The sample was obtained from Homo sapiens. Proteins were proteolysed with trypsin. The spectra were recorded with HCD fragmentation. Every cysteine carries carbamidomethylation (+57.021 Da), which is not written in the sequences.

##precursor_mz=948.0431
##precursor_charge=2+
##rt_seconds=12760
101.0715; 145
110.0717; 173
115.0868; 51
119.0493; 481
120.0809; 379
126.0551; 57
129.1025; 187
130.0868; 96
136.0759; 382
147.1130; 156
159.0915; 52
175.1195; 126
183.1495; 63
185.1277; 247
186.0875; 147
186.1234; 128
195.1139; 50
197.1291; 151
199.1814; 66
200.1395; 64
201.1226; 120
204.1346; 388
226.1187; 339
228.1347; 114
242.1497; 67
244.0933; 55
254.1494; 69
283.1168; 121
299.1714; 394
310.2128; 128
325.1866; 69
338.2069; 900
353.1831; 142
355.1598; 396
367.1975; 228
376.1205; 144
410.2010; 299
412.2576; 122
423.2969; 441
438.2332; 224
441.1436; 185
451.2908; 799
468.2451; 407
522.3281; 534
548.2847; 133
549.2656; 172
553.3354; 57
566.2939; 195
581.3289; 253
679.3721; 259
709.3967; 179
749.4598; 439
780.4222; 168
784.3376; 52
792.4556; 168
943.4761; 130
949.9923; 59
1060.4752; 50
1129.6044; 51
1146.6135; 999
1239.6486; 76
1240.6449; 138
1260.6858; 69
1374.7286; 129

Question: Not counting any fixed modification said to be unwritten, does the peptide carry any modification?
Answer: Yes, the peptide carries cyclisation to pyroglutamate on the N-terminus.

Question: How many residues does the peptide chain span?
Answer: It has 17 residues.

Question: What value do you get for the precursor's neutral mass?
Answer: Computed: 1894.072 Da. Method: (m/z − 1.00728) × 2.

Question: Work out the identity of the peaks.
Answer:
m/z 147.1130: y1
m/z 204.1346: y2
m/z 367.1975: y3
m/z 438.2332: y4
m/z 566.2939: y5
m/z 679.3721: y6
m/z 792.4556: y7
m/z 1146.6135: y10
m/z 338.2069: b3
m/z 451.2908: b4
m/z 522.3281: b5
m/z 749.4598: b7
m/z 129.1025: y1-H2O
m/z 130.0868: y1-NH3
m/z 186.1234: y2-H2O
m/z 549.2656: y5-NH3
m/z 1129.6044: y10-NH3
m/z 197.1291: a2
m/z 310.2128: a3
m/z 423.2969: a4
m/z 185.1277: internal-LA
m/z 186.0875: internal-AN
m/z 200.1395: internal-NL-CO
m/z 226.1187: internal-PQ
m/z 228.1347: internal-NL
m/z 242.1497: internal-LQ
m/z 299.1714: internal-LAN
m/z 325.1866: internal-NLP
m/z 355.1598: internal-PQE
m/z 412.2576: internal-LLAN
m/z 468.2451: internal-LPQE
m/z 581.3289: internal-PQELL
m/z 101.0715: imm(Q)
m/z 136.0759: imm(Y)

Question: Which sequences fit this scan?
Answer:
* [Gln->pyro-Glu]-QLLLANLPQELLQAYGK, very high

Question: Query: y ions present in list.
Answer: y1, y2, y3, y4, y5, y6, y7 and y10.

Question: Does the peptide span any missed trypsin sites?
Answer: Missed sites: 0.